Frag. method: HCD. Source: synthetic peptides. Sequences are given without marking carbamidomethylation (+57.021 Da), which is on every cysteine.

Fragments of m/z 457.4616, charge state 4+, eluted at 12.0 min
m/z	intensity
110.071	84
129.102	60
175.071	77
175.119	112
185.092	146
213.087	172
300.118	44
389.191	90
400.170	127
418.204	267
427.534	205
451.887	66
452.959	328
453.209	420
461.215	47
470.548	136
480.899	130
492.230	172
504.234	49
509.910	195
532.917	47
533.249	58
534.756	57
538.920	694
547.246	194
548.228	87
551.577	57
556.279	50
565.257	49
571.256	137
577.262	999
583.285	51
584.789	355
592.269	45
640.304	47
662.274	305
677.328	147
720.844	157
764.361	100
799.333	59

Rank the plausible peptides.
PDSSSGQGKALHDEGADR
Confidence: confident

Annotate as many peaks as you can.
- y1 +R, 175.119
- y4 +GAD, 418.204
- y5 +E, 547.246
- y6 +D, 662.274
- y7 +H, 799.333
- y7++, 400.170
- y9++ +AL, 492.230
- y10++ +K, 556.279
- y11++ +G, 584.789
- y13++ +GQ, 677.328
- y13+++, 451.887
- y14++ +S, 720.844
- y14+++, 480.899
- y15++ +S, 764.361
- y15+++, 509.910
- y16+++ +S, 538.920
- y17+++ +D, 577.262
- b2 +PD, 213.087
- b3 +S, 300.118
- b12++, 583.285
- b12+++, 389.191
- b13+++ +D, 427.534
- b14+++ +E, 470.548
- b17+++ +GAD, 551.577
- y12-NH3++, 640.304
- a2, 185.092
- p-H2O++++, 452.959
- p-NH3++++, 453.209
- internal-SS, 175.071
- imm. H, 110.071

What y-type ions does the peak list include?
y1, y4, y5, y6, y7, y9, y10, y11, y13, y14, y15, y16 and y17.

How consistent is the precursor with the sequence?
The computed m/z is 457.4620; the error is therefore -1.0 ppm.

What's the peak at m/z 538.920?
m/z 538.920 is due to y16+++, that is, the last 16 residues (SSSGQGKALHDEGADR), charge 3+.